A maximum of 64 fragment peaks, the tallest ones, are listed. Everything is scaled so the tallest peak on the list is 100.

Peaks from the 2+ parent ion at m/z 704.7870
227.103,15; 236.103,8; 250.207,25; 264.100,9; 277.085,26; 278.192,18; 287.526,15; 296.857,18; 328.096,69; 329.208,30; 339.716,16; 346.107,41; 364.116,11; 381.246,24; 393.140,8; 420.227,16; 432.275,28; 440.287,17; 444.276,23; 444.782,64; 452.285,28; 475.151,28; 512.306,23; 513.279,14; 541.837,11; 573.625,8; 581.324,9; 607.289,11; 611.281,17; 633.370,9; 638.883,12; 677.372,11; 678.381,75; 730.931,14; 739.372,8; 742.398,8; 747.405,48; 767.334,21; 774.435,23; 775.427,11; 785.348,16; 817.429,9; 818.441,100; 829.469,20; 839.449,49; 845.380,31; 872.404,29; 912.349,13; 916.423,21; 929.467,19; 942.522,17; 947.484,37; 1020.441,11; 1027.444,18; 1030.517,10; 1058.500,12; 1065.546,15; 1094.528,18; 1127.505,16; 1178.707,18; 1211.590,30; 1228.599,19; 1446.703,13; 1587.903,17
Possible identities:
#1 ESM(ox)EAS(ph)PEAMVK(+4) - very strong
Molecular formula: C53H86[2H]4N13O25PS2; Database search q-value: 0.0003; From protein: MAP7 domain-containing protein 3 (MAP7D3, Q8IWC1); Location: 436-447; Residues the ladder does not order: E1-M3, V11-K12
Fragment annotation: 250.207 [y2] | 346.107 [b3-H2O] | 364.116 [b3] | 381.246 [y3] | 452.285 [y4] | 475.151 [b4-H2O] | 581.324 [y5] | 678.381 [y6] | 747.405 [y7-H3PO4] | 818.441 [y8-H3PO4] | 845.380 [y7] | 916.423 [y8] | 947.484 [y9-H3PO4] | 1027.444 [y9-H2O] | 1094.528 [y10-H3PO4]

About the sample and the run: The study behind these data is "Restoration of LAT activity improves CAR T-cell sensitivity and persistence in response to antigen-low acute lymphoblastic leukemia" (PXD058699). Origin (species): Homo sapiens. enzyme=trypsin. The spectra were recorded on Q Exactive HF-X. Where isotope peaks gave a fragment's charge, it was converted to its singly charged m/z.